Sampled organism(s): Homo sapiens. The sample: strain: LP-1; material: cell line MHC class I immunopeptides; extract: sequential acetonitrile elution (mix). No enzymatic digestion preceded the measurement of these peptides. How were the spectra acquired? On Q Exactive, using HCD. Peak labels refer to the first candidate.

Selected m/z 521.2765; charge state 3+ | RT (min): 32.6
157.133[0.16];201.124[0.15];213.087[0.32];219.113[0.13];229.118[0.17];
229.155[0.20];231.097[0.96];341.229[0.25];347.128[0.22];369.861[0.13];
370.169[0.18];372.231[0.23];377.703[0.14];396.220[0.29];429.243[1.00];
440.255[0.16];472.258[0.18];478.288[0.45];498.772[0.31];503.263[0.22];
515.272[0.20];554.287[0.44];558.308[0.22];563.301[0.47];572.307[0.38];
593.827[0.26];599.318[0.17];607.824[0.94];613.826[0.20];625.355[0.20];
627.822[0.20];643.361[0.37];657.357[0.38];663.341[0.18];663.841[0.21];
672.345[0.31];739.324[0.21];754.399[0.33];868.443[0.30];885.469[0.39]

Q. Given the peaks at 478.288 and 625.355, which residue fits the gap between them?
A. The gap equals 147.067 and corresponds to phenylalanine (F), which has a residue mass of 147.068.

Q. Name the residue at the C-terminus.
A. Residue: threonine (T).

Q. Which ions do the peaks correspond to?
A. {"341.229": "b3 +AIR", "478.288": "b4 +H", "625.355": "b5 +F", "754.399": "b6 +E", "377.703": "b6(2+)", "868.443": "b7 +N", "498.772": "b8(2+) +K", "572.307": "b9(2+) +F", "607.824": "b10(2+) +A", "657.357": "b11(2+) +V", "231.097": "y2-H2O", "563.301": "b9-H2O(2+)", "157.133": "a2", "515.272": "prec-H2O(3+)", "201.124": "int(VE-CO)", "219.113": "int(FA)", "229.118": "int(VE)"}

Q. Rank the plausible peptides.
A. AIRHFENKFAVET 0.99